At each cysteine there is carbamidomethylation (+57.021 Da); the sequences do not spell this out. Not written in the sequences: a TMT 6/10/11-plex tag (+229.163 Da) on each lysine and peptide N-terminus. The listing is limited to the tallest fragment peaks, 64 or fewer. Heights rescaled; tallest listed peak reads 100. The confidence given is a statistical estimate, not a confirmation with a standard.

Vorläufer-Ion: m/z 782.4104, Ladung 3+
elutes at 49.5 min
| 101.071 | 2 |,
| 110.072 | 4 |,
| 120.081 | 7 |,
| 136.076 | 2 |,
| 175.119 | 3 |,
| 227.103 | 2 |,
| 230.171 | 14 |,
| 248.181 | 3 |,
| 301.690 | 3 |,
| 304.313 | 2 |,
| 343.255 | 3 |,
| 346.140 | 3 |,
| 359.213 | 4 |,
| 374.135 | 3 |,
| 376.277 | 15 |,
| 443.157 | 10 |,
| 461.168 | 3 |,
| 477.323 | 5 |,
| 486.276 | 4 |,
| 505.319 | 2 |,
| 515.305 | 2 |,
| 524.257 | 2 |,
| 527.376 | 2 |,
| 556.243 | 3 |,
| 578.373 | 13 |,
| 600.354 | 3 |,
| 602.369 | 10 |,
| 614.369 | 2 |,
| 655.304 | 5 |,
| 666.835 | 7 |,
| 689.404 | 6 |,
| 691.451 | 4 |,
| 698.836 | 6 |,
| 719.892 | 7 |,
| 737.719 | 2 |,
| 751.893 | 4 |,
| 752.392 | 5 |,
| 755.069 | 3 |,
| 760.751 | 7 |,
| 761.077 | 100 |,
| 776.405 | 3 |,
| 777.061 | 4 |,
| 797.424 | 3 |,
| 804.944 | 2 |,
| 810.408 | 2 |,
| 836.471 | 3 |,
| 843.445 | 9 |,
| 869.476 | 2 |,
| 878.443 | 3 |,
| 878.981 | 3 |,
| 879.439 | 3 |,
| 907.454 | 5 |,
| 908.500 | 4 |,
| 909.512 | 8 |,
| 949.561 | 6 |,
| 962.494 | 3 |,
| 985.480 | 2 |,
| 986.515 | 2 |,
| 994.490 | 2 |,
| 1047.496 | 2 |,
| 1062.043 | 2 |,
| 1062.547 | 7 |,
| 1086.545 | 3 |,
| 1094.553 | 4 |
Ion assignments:
y1 +K: 376.277
y2 +E: 505.319
y3 +P: 602.369
y3^2: 301.690
y4 +S: 689.404
y5 +F: 836.471
y6 +L: 949.561
y11^2: 751.893
b1 +E: 359.213
b3 +QL: 600.354
b5 +QD: 843.445
b7 +M[Oxidation]G: 1047.496
y11-CH4SO^2: 719.892
y15-NH3^2: 985.480
parent-CH4SO^3: 761.077
parent-H2O^3: 776.405
imm. Q: 101.071
imm. F: 120.081
cleaved tag: 230.171
y11^2+i: 752.392
Plausible peptides: {"EQLQDM[Oxidation]GLVDLFSPEK and a sodium ion in place of a proton (+21.982 Da), position not fixed by the fragments": "fairly high"}
Measured neutral mass: 2344.209 Da

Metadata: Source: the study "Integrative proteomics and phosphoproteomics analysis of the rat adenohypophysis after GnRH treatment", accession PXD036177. Origin (species): Rattus norvegicus. Conditions of this sample: material: adenohypophysis; multiplexed conditions: negative control and GnRH (gonadorelin) treated. The proteins had been digested by trypsin. Instrument and fragmentation method: Q Exactive HF, HCD.